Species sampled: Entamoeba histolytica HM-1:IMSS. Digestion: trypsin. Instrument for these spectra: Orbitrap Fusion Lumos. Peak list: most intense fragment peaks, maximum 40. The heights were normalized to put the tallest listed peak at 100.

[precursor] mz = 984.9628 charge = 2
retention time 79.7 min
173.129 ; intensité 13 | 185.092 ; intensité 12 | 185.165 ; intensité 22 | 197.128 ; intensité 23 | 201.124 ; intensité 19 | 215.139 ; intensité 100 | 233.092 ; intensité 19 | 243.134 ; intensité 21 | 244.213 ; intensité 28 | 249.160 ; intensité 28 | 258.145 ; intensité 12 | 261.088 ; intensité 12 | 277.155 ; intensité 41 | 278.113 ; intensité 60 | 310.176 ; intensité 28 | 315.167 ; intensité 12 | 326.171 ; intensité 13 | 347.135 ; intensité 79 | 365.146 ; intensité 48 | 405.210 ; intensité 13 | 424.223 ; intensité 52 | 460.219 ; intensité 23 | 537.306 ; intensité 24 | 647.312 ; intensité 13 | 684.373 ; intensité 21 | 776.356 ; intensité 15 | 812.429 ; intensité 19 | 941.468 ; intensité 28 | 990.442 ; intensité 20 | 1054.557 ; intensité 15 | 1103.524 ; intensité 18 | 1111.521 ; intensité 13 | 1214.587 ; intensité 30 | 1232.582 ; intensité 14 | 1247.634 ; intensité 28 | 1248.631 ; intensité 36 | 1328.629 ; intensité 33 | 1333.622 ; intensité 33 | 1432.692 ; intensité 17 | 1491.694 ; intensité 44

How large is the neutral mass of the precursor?
1967.911 Da, where the mass equals 2 times (m/z − 1.00728).

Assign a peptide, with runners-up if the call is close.
YNSIYNC[Carbamidomethyl]IEQFNLYK
Estimated confidence: 99%

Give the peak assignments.
173.129: internal SI-CO, 201.124: internal SI, 215.139: internal IE-CO, 243.134: internal IE, 249.160: internal IY-CO, 261.088: b2-NH3, 277.155: internal IY, 278.113: b2, 310.176: y2, 315.167: internal NSI, 347.135: b3-H2O, 365.146: b3, 460.219: b4-H2O, 537.306: y4, 684.373: y5, 812.429: y6, 941.468: y7, 1054.557: y8, 1214.587: y9, 1328.629: y10, 1491.694: y11

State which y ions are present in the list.
y2, y4, y5, y6, y7, y8, y9, y10 and y11.

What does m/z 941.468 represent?
The ion observed at m/z 941.468 is y7. It represents the last 7 residues (EQFNLYK), charge 1+.

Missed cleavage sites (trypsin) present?
No missed sites.

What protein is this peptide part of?
Ras guanine nucleotide exchange factor, putative (EHI_070760, C4M5T3), residues 537 to 551.